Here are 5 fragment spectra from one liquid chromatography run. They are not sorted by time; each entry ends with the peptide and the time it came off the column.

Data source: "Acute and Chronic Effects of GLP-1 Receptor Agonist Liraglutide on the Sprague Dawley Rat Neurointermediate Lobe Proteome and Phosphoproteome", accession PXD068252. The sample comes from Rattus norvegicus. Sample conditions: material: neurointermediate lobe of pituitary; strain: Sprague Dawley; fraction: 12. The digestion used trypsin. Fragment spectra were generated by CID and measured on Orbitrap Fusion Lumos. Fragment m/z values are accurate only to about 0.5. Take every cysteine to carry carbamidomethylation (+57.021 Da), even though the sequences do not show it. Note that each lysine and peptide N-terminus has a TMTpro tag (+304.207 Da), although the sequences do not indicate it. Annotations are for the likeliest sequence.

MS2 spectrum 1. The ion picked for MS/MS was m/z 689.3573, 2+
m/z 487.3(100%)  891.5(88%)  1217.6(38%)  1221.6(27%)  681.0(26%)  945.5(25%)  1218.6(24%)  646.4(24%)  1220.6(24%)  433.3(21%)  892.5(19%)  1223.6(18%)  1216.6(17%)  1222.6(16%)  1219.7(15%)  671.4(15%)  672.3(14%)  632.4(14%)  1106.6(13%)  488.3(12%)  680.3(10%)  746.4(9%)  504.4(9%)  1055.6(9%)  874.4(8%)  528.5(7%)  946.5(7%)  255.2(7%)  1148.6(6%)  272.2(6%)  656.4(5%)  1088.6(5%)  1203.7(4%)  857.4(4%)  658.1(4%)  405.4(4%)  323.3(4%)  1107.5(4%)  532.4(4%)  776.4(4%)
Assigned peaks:
mz,ion
272.2,y2
487.3,y4
746.4,y7
874.4,y8
945.5,y9
433.3,b1
504.4,b2
632.4,b3
776.4,b5
891.5,b6
1106.6,b8
1203.7,b9
255.2,y2-17
857.4,y8-17
1088.6,b8-18
405.4,a1
671.4,b4-18 or y6-18
680.3,p-18^2
488.3,y4 13C
892.5,b6 13C
946.5,y9 13C
1107.5,b8 13C
Assignment: QAQGSDSQPR 0.99
RT (min): 14.8

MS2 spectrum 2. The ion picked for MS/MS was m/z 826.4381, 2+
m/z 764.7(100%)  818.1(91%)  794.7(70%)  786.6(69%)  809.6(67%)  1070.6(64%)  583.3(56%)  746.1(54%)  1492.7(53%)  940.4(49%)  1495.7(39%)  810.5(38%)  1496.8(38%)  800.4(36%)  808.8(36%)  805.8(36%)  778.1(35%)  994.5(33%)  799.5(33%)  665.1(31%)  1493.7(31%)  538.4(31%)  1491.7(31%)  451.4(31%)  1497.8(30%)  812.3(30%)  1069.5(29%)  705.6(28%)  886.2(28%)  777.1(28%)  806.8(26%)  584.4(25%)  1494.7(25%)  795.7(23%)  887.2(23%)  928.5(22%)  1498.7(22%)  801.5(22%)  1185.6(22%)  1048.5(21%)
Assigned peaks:
mz,ion
451.4,y1
538.4,y2
1069.5,y7
583.3,b2
799.5,b4
928.5,b5
584.4,b2 13C
Assignment: YDSEESVSK 0.99
RT (min): 51.6

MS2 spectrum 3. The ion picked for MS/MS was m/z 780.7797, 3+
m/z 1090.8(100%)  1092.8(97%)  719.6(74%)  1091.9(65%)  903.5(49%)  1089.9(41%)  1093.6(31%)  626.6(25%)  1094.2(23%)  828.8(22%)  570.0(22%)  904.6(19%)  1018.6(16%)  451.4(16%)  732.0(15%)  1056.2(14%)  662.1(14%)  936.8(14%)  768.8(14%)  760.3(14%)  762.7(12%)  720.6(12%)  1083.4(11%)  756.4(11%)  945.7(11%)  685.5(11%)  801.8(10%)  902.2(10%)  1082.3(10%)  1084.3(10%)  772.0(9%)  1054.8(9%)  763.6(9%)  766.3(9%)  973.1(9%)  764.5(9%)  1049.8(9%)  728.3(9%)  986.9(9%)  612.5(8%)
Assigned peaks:
mz,ion
451.4,y3
685.5,y5
756.4,y6
903.5,y7
1018.6,y8
570.0,b5^2
626.6,b6^2
662.1,b7^2
719.6,b8^2
828.8,b10^2
902.2,b11^2
945.7,b12^2
936.8,b12-18^2
904.6,y7 13C
Assignment: KISSNLADFAFSLYR 0.99
RT (min): 108.4

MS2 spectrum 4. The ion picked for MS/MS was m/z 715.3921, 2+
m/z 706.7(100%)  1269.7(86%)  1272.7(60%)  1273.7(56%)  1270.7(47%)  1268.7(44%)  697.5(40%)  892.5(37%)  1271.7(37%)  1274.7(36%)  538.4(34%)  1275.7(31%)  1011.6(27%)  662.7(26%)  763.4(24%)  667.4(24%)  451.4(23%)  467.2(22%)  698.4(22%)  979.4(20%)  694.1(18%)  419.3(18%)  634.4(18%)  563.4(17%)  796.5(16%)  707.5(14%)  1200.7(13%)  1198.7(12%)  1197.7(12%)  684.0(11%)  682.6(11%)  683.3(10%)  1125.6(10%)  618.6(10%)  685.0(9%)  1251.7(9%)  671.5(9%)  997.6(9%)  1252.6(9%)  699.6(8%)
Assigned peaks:
mz,ion
451.4,y1
538.4,y2
667.4,y3
796.5,y4
1011.6,y6
419.3,b1
634.4,b3
763.4,b4
892.5,b5
979.4,b6
706.7,p-18^2
Assignment: NSQEESK 0.99
RT (min): 20.4

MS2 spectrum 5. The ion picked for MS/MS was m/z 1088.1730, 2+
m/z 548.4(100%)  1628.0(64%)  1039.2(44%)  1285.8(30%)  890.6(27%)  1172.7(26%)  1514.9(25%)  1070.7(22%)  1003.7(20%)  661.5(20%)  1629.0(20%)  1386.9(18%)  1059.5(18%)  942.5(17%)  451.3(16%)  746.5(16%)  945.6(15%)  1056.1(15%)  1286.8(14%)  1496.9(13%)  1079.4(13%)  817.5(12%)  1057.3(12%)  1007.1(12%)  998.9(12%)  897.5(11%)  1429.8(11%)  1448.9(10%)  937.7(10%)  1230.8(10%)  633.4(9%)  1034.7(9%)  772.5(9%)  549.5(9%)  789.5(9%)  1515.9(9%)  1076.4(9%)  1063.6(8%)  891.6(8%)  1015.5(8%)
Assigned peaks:
mz,ion
451.3,y1
548.4,y2
661.5,y3
789.5,y4
890.6,y5
1003.7,y6
1230.8,y8
1429.8,y10
633.4,b3
746.5,b4
817.5,b5
945.6,b6
1059.5,b7
1172.7,b8
1285.8,b9
1386.9,b10
1514.9,b11
1628.0,b12
1496.9,b11-18
1079.4,p-18^2
549.5,y2 13C
891.6,y5 13C
1286.8,b9 13C
1515.9,b11 13C
1629.0,b12 13C
Assignment: TLNLAQNLLTQLPK 0.99
RT (min): 115.4